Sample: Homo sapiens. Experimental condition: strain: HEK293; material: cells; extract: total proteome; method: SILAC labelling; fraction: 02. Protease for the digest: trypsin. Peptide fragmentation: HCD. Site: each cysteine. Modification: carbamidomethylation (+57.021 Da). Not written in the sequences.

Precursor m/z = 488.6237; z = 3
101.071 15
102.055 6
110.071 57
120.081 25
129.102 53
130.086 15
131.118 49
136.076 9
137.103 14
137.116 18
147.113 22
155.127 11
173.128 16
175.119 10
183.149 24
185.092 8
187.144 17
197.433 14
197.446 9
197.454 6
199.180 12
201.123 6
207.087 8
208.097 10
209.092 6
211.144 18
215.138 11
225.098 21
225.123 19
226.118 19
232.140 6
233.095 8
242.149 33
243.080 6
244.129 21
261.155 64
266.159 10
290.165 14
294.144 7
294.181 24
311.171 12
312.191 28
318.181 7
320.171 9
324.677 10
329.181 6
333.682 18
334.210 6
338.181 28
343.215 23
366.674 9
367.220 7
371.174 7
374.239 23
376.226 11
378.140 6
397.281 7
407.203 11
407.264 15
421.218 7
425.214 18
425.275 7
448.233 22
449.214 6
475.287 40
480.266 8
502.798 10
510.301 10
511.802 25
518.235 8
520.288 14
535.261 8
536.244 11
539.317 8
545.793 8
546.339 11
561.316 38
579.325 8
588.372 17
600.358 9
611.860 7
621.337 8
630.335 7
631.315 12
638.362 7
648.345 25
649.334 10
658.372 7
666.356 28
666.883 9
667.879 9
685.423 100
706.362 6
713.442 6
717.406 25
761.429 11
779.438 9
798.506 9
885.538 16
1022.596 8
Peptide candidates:
1. LQTVHSIPLTINK [0.99]
Modified residues: none | Formula: C66H114N18O19 | Source protein: Breakpoint cluster region protein (BCR, P11274) | Protein positions: 889-901 | Residues whose order the peaks leave open: L1-Q2, T3-V4
Peak identities:
mz,ion
101.071,Q immonium
110.071,H immonium
129.102,y1-18
130.086,y1-17
147.113,y1
173.128,int(TV-28)
183.149,int(IP-28)
187.144,int(LT-28)
201.123,int(TV)
207.087,int(HS-18)
211.144,int(IP)
215.138,int(LT)
225.098,int(HS)
225.123,b2-17
242.149,b2
244.129,y2-17
261.155,y2
290.165,b5(2+)
294.181,int(PLT-18)
311.171,int(QTV-18)
312.191,int(PLT)
320.171,int(TVH-18)
324.677,b6-18(2+)
329.181,int(QTV)
333.682,b6(2+)
334.210,y6-18(2+)
338.181,int(TVH)
343.215,y6(2+)
374.239,y3
425.214,int(TVHS)
425.275,int(IPLT)
475.287,y4
502.798,y9-18(2+)
511.802,y9(2+)
539.317,int(PLTIN)
561.316,b5-18
579.325,b5
588.372,y5
611.860,y11(2+)
638.362,a6
648.345,b6-18
649.334,b6-17
666.356,b6
666.883,y12-18(2+)
685.423,y6
761.429,b7-18
779.438,b7
798.506,y7
885.538,y8
1022.596,y9